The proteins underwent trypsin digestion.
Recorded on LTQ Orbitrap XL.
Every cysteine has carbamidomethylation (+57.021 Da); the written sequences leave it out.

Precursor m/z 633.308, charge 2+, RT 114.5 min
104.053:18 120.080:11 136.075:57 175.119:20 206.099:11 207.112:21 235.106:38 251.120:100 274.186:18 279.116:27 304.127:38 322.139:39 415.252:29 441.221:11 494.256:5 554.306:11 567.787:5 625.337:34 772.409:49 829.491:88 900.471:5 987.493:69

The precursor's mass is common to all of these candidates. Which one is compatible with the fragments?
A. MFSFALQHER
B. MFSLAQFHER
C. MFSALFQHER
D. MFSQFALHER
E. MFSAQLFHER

D

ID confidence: 0.99
Assigned peaks:
104.053  immonium M
120.080  immonium F
175.119  y1
207.112  int(FS-CO)
235.106  int(FS)
251.120  a2
279.116  b2
441.221  y3
494.256  y8^2+
554.306  y4
567.787  y9^2+
625.337  y5
772.409  y6
900.471  y7
987.493  y8